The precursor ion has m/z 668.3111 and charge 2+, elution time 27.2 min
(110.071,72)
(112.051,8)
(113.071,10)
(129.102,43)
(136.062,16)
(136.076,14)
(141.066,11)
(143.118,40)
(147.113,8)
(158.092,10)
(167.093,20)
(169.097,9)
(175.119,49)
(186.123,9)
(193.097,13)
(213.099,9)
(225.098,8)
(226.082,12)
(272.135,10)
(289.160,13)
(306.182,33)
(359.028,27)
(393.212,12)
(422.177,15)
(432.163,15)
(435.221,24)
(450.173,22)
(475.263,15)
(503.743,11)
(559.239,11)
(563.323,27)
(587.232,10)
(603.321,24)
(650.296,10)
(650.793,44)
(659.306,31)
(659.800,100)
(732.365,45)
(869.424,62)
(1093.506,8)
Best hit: (cam)-QGSHHEQSVNR, very low, 25%; else something else, moderate, 75%
Explained peaks: H immonium = 110.07, a1 = 158.09, y1 = 175.12, b2-H2O = 225.10, b2-NH3 = 226.08, y2-NH3 = 272.14, y2 = 289.16, b7-H2O^2 = 422.18, b4-NH3 = 450.17, y4 = 475.26, y8^2 = 503.74, b5-NH3 = 587.23, y5 = 603.32, precursor-H2O^2 = 659.31, precursor-NH3^2 = 659.80, y6 = 732.37, y7 = 869.42, y9 = 1093.51

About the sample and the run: The sample derives from Homo sapiens. Recorded for this sample: material: skin stratum corneum (tape strip); clinical group: actinic keratosis lesion. The proteins were cleaved with trypsin. Fragment spectra were generated by HCD and measured on Q Exactive.